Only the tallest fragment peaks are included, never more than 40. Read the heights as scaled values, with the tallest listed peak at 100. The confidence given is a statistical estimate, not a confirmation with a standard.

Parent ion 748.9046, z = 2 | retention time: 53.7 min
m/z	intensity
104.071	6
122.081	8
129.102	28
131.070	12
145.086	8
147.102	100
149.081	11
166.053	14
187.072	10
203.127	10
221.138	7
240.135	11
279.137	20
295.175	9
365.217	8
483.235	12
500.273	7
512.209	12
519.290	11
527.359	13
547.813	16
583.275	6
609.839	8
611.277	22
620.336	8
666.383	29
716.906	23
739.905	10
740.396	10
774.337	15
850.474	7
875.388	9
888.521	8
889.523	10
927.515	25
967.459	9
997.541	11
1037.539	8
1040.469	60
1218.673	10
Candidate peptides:
1. KELEFSKDKILM(+15.99): 90%
PTMs: oxidation on M12
Elemental formula: C67H113N15O21S
Theoretical neutral mass: 1495.7956 Da
Precursor mass error: -0.6 ppm
Bond coverage: 5 of 11
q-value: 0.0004
Organism: Homo sapiens
Peaks accounted for:
  166.053 y1
  279.137 y2
  850.474 y7
  997.541 y8
  620.336 y10^2+
  500.273 b4
  1218.673 b10
  609.839 b10^2+
  666.383 b11^2+
  240.135 b2-18
  716.906 parent-64^2+
  739.905 parent-18^2+
  740.396 parent-17^2+

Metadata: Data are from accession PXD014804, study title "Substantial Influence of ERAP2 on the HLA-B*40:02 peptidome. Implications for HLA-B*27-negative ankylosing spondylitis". The sample originates from Homo sapiens. Recorded for this sample: strain: HMy2.C1R transfected with HLA-B*40:02; material: B lymphoblastoid cells; extract: HLA class I-bound peptides (W6/32 immunoaffinity, acid elution). A protease was not used on the sample before the peptides were measured. Fragmentation: HCD; instrument: Q Exactive.